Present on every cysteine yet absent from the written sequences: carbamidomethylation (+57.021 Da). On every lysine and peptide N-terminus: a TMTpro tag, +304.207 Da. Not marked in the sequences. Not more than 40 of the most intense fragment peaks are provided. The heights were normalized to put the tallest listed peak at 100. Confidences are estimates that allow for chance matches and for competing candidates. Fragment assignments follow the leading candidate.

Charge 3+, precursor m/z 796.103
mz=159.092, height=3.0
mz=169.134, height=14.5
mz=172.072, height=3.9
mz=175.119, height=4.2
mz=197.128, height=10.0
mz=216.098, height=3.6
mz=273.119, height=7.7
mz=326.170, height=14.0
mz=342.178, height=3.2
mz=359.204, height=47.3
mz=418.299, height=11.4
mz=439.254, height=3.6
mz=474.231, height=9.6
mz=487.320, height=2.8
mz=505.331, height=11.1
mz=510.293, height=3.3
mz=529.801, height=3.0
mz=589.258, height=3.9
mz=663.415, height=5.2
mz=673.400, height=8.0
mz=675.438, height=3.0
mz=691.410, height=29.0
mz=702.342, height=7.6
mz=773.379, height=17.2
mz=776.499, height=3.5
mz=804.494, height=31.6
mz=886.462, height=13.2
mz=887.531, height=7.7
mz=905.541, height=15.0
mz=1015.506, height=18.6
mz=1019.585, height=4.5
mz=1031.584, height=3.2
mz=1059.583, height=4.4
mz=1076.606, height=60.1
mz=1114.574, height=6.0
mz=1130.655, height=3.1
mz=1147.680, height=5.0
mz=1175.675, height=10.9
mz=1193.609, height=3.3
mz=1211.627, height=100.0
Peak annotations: 159.09 is imm W, 169.13 is int VP-CO, 172.07 is int NG, 175.12 is y1, 197.13 is int VP, 216.10 is int TN, 273.12 is int TNG, 326.17 is int PVE, 342.18 is y3-NH3, 359.20 is y3, 418.30 is b1, 439.25 is int PVEI, 474.23 is y4, 487.32 is b2-H2O, 505.33 is b2, 510.29 is int PVEIA, 589.26 is y5, 663.42 is a3, 673.40 is b3-H2O, 691.41 is b3, 702.34 is y6, 773.38 is y7, 776.50 is a4, 804.49 is b4, 886.46 is y8, 887.53 is b5-H2O, 905.54 is b5, 1015.51 is y9, 1019.59 is b6, 1059.58 is b7-NH3, 1076.61 is b7, 1114.57 is y10, 1147.68 is a8, 1175.68 is b8, 1193.61 is y11-H2O, 1211.63 is y11
Suggested sequence: ISWLTNGVPVEIALDDPSR
Certainty: 99%
Intensity explained: 98%; Bonds covered: 17 of 18; Precursor neutral mass: 2385.287 Da; Order taken from the database: P17-S18

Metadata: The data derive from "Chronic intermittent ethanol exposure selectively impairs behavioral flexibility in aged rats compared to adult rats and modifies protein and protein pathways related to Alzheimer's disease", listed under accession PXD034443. Derived from Rattus norvegicus. Recorded for this sample: material: hippocampus; time: young adult (8 weeks old at start); tmt mix: ethanol gavage and water gavage rats; fraction: 10. enzyme=trypsin. The instrument in this experiment was Q Exactive HF.